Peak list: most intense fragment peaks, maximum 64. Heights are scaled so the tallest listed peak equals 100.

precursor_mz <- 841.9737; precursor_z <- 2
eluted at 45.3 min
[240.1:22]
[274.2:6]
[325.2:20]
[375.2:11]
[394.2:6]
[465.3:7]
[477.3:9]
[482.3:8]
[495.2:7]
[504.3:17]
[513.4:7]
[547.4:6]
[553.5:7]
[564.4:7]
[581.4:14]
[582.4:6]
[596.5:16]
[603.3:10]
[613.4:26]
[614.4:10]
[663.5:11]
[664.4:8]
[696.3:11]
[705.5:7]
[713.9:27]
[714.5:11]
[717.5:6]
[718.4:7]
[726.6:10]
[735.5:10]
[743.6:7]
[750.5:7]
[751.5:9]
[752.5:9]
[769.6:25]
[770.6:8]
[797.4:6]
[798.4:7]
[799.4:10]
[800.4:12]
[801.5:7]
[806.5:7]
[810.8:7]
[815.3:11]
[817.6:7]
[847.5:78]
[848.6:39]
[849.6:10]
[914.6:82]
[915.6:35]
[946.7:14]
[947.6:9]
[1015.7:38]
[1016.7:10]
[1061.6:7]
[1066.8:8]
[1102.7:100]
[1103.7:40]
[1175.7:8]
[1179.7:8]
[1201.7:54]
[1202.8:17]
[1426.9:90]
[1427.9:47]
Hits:
1. [+57.0215]-KAPQVSTPTLVEISR	45%
2. K[+57.0215]APQVSTPTLVEISR	25%
3. anything else	30%
Measured neutral mass: 1681.933 Da
Peak assignments (best match): 240.1 [b2-17], 375.2 [y3], 465.3 [b4-17], 482.3 [b4], 504.3 [y4], 553.5 [a5], 564.4 [b5-17], 581.4 [b5], 582.4 [b5 M+1], 603.3 [y5], 713.9 [y13^2], 751.5 [b7-18], 752.5 [b7-17], 769.6 [b7], 770.6 [b7 M+1], 817.6 [y7], 914.6 [y8], 915.6 [y8 M+1], 1015.7 [y9], 1016.7 [y9 M+1], 1102.7 [y10], 1103.7 [y10 M+1], 1179.7 [b11], 1201.7 [y11], 1202.8 [y11 M+1], 1426.9 [y13], 1427.9 [y13 M+1]

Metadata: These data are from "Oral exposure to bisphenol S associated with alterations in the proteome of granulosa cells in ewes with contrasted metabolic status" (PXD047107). The sample was prepared from Ovis aries. The study examines how chronic oral bisphenol S exposure (0 or 50 µg/kg/day) affects the granulosa cell proteome of ewes on restricted or well-fed diets, in a 2x2 design with 4 pooled biological replicates per group. The sample: strain: Ile-de-France; material: granulosa cells from preovulatory follicles; fraction: gel band 3. Proteolysis was carried out with trypsin. Instrument: LTQ Orbitrap Velos. Expect fragment mass errors of up to 0.5 m/z.